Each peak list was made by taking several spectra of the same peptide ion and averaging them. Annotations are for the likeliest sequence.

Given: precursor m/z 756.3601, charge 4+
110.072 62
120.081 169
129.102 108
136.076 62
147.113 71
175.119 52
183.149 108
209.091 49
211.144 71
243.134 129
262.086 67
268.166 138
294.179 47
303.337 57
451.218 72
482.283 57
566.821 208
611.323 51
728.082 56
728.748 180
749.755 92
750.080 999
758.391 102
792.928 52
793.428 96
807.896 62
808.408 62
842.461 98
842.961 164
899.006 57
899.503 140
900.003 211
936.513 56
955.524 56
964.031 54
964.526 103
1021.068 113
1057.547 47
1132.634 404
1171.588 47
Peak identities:
110.072	Imm-H
120.081	Imm-F
175.119	y1+
262.086	b2+
482.283	y4+
611.323	y5+
758.391	y6+
807.896	y14++
808.408	y14++ M+1
1057.547	y9+
1171.588	y20++
Potential peptides:
1) M[Oxidation]NNSAFTFQTLHPDTIMDALFEHGIR [0.90]
Modified residues: oxidation on M1 | Molecular formula: C133H200N36O41S2 | Monoisotopic mass: 3021.4113 Da | Share of listed intensity explained: 16% | From protein: Stress response kinase A (srkA, P0C0K3) | Position in protein: 1-26 | Stretches of unproven order: M1-N2, N3-F6, T7-H12, P13-M17, D18-L20, H23-I25

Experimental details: The sample analysed here came from Escherichia coli. Dissociation method: HCD.